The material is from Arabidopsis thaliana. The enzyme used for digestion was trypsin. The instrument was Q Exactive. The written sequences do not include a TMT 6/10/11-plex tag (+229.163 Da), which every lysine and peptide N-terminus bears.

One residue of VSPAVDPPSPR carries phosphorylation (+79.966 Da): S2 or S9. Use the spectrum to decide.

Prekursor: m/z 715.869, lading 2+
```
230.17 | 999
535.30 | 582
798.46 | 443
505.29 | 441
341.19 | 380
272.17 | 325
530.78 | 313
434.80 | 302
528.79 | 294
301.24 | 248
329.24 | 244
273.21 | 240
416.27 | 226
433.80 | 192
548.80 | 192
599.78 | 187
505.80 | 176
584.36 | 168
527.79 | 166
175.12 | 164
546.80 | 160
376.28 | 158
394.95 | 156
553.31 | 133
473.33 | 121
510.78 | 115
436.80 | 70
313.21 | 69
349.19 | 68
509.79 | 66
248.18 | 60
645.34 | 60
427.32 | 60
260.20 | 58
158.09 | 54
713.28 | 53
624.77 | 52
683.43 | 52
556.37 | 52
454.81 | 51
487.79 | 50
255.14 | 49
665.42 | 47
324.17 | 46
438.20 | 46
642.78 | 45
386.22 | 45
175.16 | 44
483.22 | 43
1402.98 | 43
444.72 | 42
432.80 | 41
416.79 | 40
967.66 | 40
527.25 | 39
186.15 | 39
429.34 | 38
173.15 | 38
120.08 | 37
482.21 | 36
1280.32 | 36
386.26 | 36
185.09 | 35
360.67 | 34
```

Ion evidence (b2 at 416.27, b4 at 584.36 and b6 at 798.46) fits S9, not S2. Answer: S9 (VSPAVDPPS(+79.97)PR).

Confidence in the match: confident, 99%
Fragment annotation:
whole tag 230.17
y5-H3PO4 535.30
b6 798.46
y3-H3PO4 341.19
y2 272.17
a1 301.24
b1 329.24
b2 416.27
b4 584.36
y1 175.12
y1-NH3 158.09
b5 683.43
a4 556.37
y2-NH3 255.14
b5-H2O 665.42